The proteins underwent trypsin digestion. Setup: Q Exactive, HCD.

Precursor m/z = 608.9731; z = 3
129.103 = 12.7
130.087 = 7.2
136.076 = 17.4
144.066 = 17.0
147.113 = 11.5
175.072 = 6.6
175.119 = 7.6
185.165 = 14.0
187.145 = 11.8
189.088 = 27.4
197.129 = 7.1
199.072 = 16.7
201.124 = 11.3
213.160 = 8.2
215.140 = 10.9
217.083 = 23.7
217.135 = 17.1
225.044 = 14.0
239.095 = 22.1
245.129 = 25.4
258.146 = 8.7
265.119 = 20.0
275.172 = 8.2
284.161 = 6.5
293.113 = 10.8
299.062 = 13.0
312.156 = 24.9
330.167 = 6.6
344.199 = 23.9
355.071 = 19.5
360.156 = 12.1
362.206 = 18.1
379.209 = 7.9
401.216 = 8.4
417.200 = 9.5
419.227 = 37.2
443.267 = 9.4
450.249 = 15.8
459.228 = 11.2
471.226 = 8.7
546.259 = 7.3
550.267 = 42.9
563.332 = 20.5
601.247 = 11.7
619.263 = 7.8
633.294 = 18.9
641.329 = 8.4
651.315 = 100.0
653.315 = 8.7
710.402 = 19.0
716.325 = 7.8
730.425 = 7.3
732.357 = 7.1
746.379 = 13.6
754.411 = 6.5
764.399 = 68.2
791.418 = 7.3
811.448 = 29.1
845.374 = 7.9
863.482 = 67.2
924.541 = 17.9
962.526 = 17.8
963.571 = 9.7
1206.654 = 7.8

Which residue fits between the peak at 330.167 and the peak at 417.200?
The observed gap, 87.033, agrees with the residue mass of serine (S), 87.032.

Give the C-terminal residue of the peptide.
Lysine, written K.

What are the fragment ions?
- y6, 651.315
- y7, 764.399
- y5, 550.267
- y4, 419.227
- a2, 189.088
- int PF, 245.129
- b3-H2O, 312.156
- int PFV, 344.199
- b2, 217.083
- y3, 362.206
- int PF-CO, 217.135
- b2-H2O, 199.072
- int VI-CO, 185.165
- y1-H2O, 129.103
- int DPF, 360.156
- int TL-CO, 187.145
- b6-H2O, 601.247
- y1, 147.113
- int LS, 201.124
- int DPFV, 459.228
- int TL, 215.140
- b4, 417.200
- int PFVV, 443.267
- y2-NH3, 258.146
- y4-H2O, 401.216
- int VI, 213.160
- y2, 275.172
- b8-H2O, 845.374
- b6, 619.263
- y11, 1206.654
- y1-NH3, 130.087
- int TL-H2O, 197.129
- b3, 330.167
- int SS, 175.072

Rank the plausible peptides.
DTLSSDPFVVITMGSQK
Match confidence: near certain
Other candidates: nothing close

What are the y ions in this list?
y1, y2, y3, y4, y5, y6, y7 and y11.

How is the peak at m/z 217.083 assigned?
The signal at m/z 217.083 is annotated b2: the first 2 residues (DT), charge 1+.

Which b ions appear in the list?
b2, b3, b4 and b6.